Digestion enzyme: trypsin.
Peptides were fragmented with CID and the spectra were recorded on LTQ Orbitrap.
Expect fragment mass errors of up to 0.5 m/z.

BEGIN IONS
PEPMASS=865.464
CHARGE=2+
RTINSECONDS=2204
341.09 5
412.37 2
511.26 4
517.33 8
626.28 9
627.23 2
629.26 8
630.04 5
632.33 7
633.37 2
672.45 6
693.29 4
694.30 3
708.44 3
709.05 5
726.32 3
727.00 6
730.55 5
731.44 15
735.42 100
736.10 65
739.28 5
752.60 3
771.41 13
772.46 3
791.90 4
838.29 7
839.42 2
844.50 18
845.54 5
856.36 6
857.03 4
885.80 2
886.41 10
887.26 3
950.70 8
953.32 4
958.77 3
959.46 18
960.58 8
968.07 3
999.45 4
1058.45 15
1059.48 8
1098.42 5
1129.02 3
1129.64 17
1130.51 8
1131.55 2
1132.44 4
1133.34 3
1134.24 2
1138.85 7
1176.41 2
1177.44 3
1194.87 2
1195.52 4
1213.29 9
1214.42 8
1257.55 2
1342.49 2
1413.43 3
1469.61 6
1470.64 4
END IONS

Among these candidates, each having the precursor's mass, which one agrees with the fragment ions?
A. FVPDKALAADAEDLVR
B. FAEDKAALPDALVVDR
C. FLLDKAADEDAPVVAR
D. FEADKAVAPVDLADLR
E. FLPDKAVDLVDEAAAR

E: FLPDKAVDLVDEAAAR. Per candidate, the matched b and y ions number 5 for A, 4 for B, 6 for C, 3 for D and 20 for E.

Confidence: 0.99
Fragment matches: 517.33 [y5] | 632.33 [y6] | 731.44 [y7] | 844.50 [y8] | 959.46 [y9] | 1058.45 [y10] | 1129.64 [y11] | 629.26 [y12^2+] | 735.42 [y14^2+] | 791.90 [y15^2+] | 672.45 [b6] | 771.41 [b7] | 886.41 [b8] | 999.45 [b9] | 1195.52 [b11-H2O] | 633.37 [y6 13C] | 772.46 [b7 13C] | 845.54 [y8 13C] | 887.26 [b8 13C] | 960.58 [y9 13C] | 1059.48 [y10 13C] | 1130.51 [y11 13C]